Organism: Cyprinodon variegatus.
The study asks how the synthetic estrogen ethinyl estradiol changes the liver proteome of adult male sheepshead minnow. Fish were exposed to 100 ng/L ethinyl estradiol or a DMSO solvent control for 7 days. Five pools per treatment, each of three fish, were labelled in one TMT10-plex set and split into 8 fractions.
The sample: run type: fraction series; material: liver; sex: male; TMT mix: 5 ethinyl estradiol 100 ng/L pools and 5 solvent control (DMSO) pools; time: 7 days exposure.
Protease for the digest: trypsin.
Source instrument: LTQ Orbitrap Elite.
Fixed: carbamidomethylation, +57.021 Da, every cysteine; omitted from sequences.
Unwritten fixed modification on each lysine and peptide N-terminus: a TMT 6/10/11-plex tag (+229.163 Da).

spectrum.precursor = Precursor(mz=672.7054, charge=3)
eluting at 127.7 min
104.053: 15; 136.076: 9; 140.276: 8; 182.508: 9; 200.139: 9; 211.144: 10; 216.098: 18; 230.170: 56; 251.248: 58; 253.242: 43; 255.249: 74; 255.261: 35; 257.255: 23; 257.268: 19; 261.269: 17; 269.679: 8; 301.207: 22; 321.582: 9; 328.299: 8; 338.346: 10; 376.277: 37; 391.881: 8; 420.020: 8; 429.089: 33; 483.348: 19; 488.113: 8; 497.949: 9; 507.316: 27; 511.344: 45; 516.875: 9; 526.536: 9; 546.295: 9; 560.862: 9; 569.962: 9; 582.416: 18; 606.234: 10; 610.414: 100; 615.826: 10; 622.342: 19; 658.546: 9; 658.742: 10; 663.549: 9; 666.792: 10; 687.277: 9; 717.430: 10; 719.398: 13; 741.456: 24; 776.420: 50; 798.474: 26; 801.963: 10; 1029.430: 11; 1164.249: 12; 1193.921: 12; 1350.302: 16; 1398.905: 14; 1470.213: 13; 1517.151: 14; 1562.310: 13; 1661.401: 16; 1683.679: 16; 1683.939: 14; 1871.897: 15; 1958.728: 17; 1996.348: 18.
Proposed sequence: APLVMGNTNIGPDMK
Probability: 0.99
Formula: C82[13C]8H152N20[15N]2O25S2 | Precursor mass error: -0.3 ppm | Share of listed intensity explained: 38% | Cleavages seen: 10 of 14 | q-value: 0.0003
Matched peaks: 104.05 immonium M | 230.17 intact tag | 301.21 b1 | 376.28 y1 | 483.35 a3 | 507.32 y2 | 511.34 b3 | 582.42 a4 | 610.41 b4 | 622.34 y3 | 719.40 y4 | 741.46 b5 | 776.42 y5 | 798.47 b6